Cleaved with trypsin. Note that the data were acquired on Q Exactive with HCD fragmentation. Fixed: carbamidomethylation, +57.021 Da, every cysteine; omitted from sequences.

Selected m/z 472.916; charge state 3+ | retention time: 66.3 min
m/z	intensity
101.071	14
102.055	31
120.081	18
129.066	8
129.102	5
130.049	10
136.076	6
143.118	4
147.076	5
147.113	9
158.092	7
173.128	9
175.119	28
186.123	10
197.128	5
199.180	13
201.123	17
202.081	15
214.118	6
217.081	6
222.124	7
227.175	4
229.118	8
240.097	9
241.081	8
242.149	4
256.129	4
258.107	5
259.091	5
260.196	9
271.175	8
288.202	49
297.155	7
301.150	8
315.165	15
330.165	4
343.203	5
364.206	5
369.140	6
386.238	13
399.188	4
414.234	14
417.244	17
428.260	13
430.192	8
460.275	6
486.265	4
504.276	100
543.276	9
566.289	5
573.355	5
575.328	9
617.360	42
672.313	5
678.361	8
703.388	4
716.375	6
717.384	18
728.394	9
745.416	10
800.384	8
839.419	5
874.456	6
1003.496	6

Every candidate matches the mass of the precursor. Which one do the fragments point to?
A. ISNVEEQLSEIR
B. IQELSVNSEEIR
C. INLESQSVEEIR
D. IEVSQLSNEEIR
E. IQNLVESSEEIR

A, that is, ISNVEEQLSEIR.

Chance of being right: 0.99
Identified fragments: {"175.12": "y1", "288.20": "y2", "417.24": "y3", "504.28": "y4", "617.36": "y5", "745.42": "y6", "874.46": "y7", "1003.50": "y8", "201.12": "b2", "315.17": "b3", "414.23": "b4", "543.28": "b5", "672.31": "b6", "800.38": "b7", "158.09": "y1-17", "271.18": "y2-17", "486.27": "y4-18", "728.39": "y6-17", "364.21": "y6-18^2", "297.16": "b3-18", "173.13": "a2", "386.24": "a4", "186.12": "int. NV-28", "202.08": "int. SN", "214.12": "int. NV", "217.08": "int. SE", "229.12": "int. VE", "240.10": "int. EQ-18", "241.08": "int. EE-18", "242.15": "int. QL", "258.11": "int. EQ", "259.09": "int. EE", "301.15": "int. SNV", "330.17": "int. LSE", "430.19": "int. SNVE", "101.07": "imm(Q)", "102.06": "imm(E)"}